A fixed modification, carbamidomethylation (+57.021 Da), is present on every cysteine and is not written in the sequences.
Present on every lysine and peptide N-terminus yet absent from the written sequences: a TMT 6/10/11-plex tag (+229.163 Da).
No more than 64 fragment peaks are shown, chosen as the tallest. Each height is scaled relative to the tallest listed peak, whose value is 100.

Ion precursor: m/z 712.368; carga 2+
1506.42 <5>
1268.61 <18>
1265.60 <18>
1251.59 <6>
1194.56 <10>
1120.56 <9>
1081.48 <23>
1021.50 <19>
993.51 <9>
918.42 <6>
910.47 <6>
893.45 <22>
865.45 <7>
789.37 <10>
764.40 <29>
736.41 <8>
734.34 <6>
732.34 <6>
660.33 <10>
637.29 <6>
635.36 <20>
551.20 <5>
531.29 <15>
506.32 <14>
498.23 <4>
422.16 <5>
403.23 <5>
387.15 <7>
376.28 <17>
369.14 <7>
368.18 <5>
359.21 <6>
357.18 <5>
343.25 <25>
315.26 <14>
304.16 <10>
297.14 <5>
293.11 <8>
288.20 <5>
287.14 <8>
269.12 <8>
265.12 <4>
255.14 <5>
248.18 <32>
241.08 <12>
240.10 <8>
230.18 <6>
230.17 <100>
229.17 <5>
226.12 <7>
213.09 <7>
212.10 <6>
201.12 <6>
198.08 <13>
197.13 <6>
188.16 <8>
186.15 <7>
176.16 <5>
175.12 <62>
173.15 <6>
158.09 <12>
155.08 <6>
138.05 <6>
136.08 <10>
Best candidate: IYEEDQLER, near certain
PTMs: only the fixed ones
Formula: C59[13C]4H99N14[15N]O22
Cleavages seen: 6 of 8
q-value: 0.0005
From protein: Meiosis-specific nuclear structural protein 1 (Mns1, Q6AXQ8)
Precursor neutral mass: 1422.721 Da
Stretches of unproven order: D5-L7
Peak identities:
136.08  imm Y
158.09  y1-NH3
175.12  y1
230.17  whole tag
287.14  y2-NH3
304.16  y2
315.26  a1
343.25  b1
357.18  internal DQL
422.16  internal YEE
506.32  b2
635.36  b3
660.33  y5
736.41  a4
764.40  b4
789.37  y6
918.42  y7
1081.48  y8

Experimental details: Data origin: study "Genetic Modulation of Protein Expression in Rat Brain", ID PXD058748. The biological material was derived from Rattus norvegicus. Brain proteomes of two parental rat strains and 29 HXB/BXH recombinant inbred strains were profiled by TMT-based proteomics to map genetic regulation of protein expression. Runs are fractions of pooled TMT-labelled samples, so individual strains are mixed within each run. Recorded for this sample: material: whole brain. Digested with trypsin. The instrument was Orbitrap Fusion, and the fragmentation method was HCD.